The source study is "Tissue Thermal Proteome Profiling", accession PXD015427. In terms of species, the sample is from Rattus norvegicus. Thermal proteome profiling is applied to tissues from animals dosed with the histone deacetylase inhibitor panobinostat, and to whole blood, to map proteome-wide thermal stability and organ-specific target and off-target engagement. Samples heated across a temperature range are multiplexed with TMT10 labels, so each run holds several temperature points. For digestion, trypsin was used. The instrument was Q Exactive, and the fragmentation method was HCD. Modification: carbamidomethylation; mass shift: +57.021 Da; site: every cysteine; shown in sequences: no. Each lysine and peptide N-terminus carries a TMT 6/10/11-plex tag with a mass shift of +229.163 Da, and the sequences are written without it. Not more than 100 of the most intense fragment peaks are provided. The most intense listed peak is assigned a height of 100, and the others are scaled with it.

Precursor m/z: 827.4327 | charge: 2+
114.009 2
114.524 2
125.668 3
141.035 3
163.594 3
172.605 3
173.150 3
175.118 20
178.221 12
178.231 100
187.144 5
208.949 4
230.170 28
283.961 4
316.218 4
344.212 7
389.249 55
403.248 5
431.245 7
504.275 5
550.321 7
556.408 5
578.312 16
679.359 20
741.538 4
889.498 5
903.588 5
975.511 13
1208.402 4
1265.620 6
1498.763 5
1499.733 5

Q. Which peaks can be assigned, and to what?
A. 175.118 y1, 230.170 intact tag, 316.218 a1, 344.212 b1, 389.249 y3, 403.248 a2, 431.245 b2, 504.275 y4, 550.321 a3, 578.312 b3, 679.359 b4, 889.498 b6, 975.511 y9, 1265.620 b10

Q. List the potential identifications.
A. NSFTPLSSSN[Deamidated]TIR [99%]

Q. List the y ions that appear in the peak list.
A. y1, y3, y4 and y9.

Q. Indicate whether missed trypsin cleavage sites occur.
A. None present.